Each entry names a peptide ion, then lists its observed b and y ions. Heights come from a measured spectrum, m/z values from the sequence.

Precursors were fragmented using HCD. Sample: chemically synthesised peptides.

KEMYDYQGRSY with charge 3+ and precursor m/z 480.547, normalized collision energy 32
182.08:770 <y1>
258.14:80 <b2>
269.11:60 <y2>
389.19:180 <b3>
425.21:30 <y3>
482.24:1000 <y4>
552.25:100 <b4>
610.29:470 <y5>
667.28:560 <b5>
773.36:80 <y6>
830.34:70 <b6>
888.38:20 <y7>

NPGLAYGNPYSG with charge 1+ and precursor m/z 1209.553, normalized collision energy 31
212.10:260 <b2>
269.12:360 <b3>
326.13:90 <y3>
382.21:340 <b4>
423.19:1000 <y4>
453.25:540 <b5>
537.23:150 <y5>
616.31:180 <b6>
673.33:410 <b7>
787.37:270 <b8>
1095.51:310 <y11>

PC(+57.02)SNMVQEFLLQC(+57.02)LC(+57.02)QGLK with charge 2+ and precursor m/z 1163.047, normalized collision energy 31
147.11:240 <y1>
258.09:960 <b2>
317.22:400 <y3>
345.12:410 <b3>
445.28:290 <y4>
459.17:760 <b4>
590.21:1000 <b5>
605.31:710 <y5>
689.27:510 <b6>
718.39:430 <y6>
817.33:230 <b7>
878.42:750 <y7>
946.38:300 <b8>
1006.48:670 <y8>
1093.44:120 <b9>
1119.56:800 <y9>
1206.53:110 <b10>
1232.65:490 <y10>
1379.72:370 <y11>
1508.76:200 <y12>
1636.82:110 <y13>

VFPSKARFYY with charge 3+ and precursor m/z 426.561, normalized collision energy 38
182.08:180 <y1>
247.14:50 <b2>
344.20:20 <b3>
345.14:40 <y2>
424.23:40 <y6^2+>
467.74:50 <y7^2+>
516.27:90 <y8^2+>
648.31:80 <y4>
719.35:410 <y5>
847.45:360 <y6>
934.48:1000 <y7>
1031.53:60 <y8>

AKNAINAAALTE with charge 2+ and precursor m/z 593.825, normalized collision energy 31
148.06:380 <y1>
200.14:100 <b2>
249.11:1000 <y2>
314.18:40 <b3>
362.19:60 <y3>
377.71:90 <b8^2+>
385.22:90 <b4>
413.23:50 <b9^2+>
498.30:100 <b5>
520.30:50 <b11^2+>
612.35:40 <b6>
683.38:70 <b7>
754.42:150 <b8>
825.46:490 <b9>
938.54:230 <b10>
1039.59:50 <b11>

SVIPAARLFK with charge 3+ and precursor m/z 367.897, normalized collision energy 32
147.11:130 <y1>
187.11:300 <b2>
294.18:60 <y2>
353.22:30 <y6^2+>
401.75:900 <y7^2+>
407.27:20 <y3>
458.29:20 <y8^2+>
563.37:30 <y4>
634.40:370 <y5>
705.44:1000 <y6>
802.49:440 <y7>

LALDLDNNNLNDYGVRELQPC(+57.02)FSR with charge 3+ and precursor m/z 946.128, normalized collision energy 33
175.12:100 <y1>
185.13:530 <b2>
262.15:30 <y2>
298.21:70 <b3>
333.66:10 <y5^2+>
409.22:40 <y3>
413.24:250 <b4>
526.32:10 <b5>
569.25:10 <y4>
596.80:40 <y9^2+>
641.35:10 <b6>
646.33:20 <y10^2+>
666.30:270 <y5>
674.84:140 <y11^2+>
756.37:1000 <y12^2+>
794.36:70 <y6>
813.89:100 <y13^2+>
870.91:250 <y14^2+>
907.45:70 <y7>
927.45:180 <y15^2+>
984.47:200 <y16^2+>
1036.49:60 <y8>
1041.49:170 <y17^2+>
1098.52:410 <y18^2+>
1156.03:360 <y19^2+>
1212.57:210 <y20^2+>
1270.09:220 <y21^2+>
1326.63:70 <y22^2+>
1331.63:40 <b23^2+>
1362.15:20 <y23^2+>
1511.74:20 <y12>

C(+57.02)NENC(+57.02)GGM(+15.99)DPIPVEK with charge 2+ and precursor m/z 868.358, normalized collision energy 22
147.11:50 <y1>
275.08:70 <b2>
276.16:140 <y2>
375.22:20 <y3>
404.12:100 <b3>
472.28:1000 <y4>
518.17:60 <b4>
678.20:70 <b5>
682.41:180 <y6>
731.32:20 <y13^2+>
797.44:80 <y7>
939.28:20 <b8>
1001.50:20 <y9>
1054.30:150 <b9>
1058.52:130 <y10>
1218.55:90 <y11>
1264.44:430 <b11>
1332.59:70 <y12>
1460.56:80 <b13>